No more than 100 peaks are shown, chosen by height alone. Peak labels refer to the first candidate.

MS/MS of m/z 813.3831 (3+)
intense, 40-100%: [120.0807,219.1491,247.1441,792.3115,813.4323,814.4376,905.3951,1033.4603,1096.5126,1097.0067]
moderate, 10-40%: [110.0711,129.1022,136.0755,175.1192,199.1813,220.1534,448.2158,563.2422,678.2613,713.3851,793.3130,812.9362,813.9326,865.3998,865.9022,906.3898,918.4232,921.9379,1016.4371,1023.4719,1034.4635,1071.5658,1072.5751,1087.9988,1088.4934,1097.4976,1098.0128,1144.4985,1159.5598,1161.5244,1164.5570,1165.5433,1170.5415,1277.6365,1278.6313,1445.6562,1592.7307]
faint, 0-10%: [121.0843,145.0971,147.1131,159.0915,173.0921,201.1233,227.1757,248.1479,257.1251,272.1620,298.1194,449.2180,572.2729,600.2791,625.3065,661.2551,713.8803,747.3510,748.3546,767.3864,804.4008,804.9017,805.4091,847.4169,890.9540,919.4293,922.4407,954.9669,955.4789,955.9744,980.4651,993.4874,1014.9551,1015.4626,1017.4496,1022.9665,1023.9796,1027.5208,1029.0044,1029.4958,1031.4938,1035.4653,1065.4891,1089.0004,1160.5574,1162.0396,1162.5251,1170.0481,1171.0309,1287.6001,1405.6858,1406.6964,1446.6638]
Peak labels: y1 +R at 175.1192 | y4 +GTD at 448.2158 | y5 +D at 563.2422 | y6 +D at 678.2613 | y7 +N at 792.3115 | y8 +I at 905.3951 | y9 +Q at 1033.4603 | y10 +Q at 1161.5244 | y13 +GNI at 1445.6562 | y14 +F at 1592.7307 | y15++ +H at 865.3998 | y16++ +I at 921.9379 | y18++ +SD at 1022.9665 | y19++ +F at 1096.5126 | y20++ +F at 1170.0481 | b2 +VF at 247.1441 | b8 at 993.4874 | b10 +GN at 1164.5570 | b11 +I at 1277.6365 | b12 +Q at 1405.6858 | b13++ +Q at 767.3864 | y6-NH3 at 661.2551 | y9-NH3 at 1016.4371 | y10-NH3 at 1144.4985 | y19-NH3++ at 1087.9988 | a2 at 219.1491 | int. QQ at 257.1251 | immonium H at 110.0711 | immonium F at 120.0807 | immonium F isotope at 121.0843 | a2 isotope at 220.1534 | b2 isotope at 248.1479 | y4 isotope at 449.2180 | y7 isotope at 793.3130 | y15++ isotope at 865.9022 | y16++ isotope at 922.4407 | y18++ isotope at 1023.4719 | y18++ 2nd isotope at 1023.9796 | y9 isotope at 1034.4635 | y9 2nd isotope at 1035.4653 | y19-NH3++ isotope at 1088.4934 | y19-NH3++ 2nd isotope at 1089.0004 | y19++ isotope at 1097.0067 | y10 isotope at 1162.5251 | y20++ isotope at 1170.5415 | b11 isotope at 1278.6313 | b12 isotope at 1406.6964 | y13 isotope at 1446.6638
Peptide candidates:
1. VFFSDIHFGNIQQINDDGTDR [high]
Mods: none; Formula: C107H156N30O36; Calculated monoisotopic mass: 2437.1299 Da; Precursor error: -1.0 ppm; Bonds covered: 16 of 20

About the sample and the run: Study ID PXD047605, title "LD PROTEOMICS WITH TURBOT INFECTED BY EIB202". The sample material stems from Scophthalmus maximus. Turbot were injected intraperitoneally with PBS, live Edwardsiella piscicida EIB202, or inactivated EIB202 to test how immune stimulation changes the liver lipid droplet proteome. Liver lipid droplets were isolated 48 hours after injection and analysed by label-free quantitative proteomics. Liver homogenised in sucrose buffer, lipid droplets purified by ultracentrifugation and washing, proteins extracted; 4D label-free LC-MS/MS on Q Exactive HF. Sample conditions: material: liver lipid droplets; time: 48 hours post-injection; treatment: PBS injection (control). Peptides were produced with trypsin as the protease. How were the spectra acquired? On Q Exactive HF, using HCD.